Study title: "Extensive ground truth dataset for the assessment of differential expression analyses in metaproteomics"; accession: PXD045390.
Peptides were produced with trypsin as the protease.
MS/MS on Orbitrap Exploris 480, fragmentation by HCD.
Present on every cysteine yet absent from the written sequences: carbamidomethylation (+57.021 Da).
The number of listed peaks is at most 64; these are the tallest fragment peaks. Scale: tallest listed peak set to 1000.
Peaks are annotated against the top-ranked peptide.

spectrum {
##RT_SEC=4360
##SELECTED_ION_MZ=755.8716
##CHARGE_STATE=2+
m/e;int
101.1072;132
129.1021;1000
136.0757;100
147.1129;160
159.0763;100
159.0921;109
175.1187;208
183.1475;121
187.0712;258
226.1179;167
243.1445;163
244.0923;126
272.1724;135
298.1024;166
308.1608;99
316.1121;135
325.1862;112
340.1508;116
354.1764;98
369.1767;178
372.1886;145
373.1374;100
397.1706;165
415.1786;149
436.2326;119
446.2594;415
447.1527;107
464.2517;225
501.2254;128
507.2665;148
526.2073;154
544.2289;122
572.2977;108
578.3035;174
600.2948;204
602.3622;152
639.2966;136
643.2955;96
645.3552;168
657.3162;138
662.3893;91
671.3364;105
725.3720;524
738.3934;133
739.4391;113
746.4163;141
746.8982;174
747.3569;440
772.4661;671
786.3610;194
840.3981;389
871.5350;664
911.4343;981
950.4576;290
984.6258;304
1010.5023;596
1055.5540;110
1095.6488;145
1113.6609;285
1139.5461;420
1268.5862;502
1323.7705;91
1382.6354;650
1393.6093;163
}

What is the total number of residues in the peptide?
It has 14 residues.

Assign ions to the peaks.
101.1072,a1
159.0763,AD-CO internal
175.1187,y1
187.0712,AD internal
226.1179,b2-NH3
243.1445,b2
244.0923,NE internal
354.1764,b3-H2O
372.1886,b3
373.1374,NEE internal
415.1786,EVAD internal
436.2326,y4
501.2254,b4
507.2665,y5
578.3035,y6
600.2948,b5
671.3364,b6
725.3720,y7
747.3569,parent-NH3++
786.3610,b7
840.3981,y8
911.4343,y9
1010.5023,y10
1139.5461,y11
1268.5862,y12
1382.6354,y13

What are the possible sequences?
KNEEVADFAAGFGR
Estimated probability: 99%

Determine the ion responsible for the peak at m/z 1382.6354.
The m/z 1382.6354 peak is y13, meaning the last 13 residues (NEEVADFAAGFGR), charge 1+.